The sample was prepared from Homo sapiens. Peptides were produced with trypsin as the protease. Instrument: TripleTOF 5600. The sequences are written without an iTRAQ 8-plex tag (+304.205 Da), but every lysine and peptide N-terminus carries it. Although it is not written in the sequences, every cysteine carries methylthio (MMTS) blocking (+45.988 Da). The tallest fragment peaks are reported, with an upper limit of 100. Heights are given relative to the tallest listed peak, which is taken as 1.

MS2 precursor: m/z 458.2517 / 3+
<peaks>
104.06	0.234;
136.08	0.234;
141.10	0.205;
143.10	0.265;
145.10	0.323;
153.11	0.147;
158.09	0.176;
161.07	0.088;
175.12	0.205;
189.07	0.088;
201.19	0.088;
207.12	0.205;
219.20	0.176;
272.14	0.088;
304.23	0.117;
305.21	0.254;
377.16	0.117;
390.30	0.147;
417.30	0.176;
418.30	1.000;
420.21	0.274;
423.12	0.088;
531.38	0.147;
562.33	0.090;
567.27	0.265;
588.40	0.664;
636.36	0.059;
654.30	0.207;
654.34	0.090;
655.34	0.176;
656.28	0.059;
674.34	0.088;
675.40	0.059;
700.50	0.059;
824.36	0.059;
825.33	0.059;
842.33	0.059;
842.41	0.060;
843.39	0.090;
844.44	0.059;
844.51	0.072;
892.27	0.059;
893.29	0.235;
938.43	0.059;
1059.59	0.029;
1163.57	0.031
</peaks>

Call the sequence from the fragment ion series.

The precursor ion (m/z 458.2517, charge 3+) has a neutral mass of 1371.733 Da.

y ions in order from the C-terminus, measured from water plus a proton (19.018):
y1 175.12: +156.10 = R
y ion 567.27: +392.15 = a stretch that the mass alone does not identify
y ion 654.30: +87.03 = S
What is left from the last y ion to MH+: 718.44 = a stretch that the mass alone does not identify

b ions read from the N-terminal end; the starting point is a proton (1.007):
b1 418.30: +417.29 = L/I with the terminal +304.21
b2 531.38: +113.08 = L/I
b3 588.40: +57.02 = G

Between the cleavages of b 588.40 and y 654.30, by the precursor mass: 131.05 = M

What the steps support is LLGMS<gap 392.15>R; they leave the rest open. Mass does not tell L from I, so L stands for either.

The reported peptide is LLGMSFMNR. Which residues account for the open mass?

392.15: FMN, 392.152 by calculation
Its calculated mass is 1371.731 Da, and the precursor gives 1371.733.

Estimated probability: 99%
Labelled peaks: 175.12 y1; 567.27 y4; 654.30 y5; 418.30 b1; 531.38 b2; 588.40 b3; 158.09 y1-17; 272.14 y2-17; 824.36 y7-18; 825.33 y7-17; 938.43 y8-17; 390.30 a1; 161.07 int GM-28; 189.07 int GM; 305.21 intact tag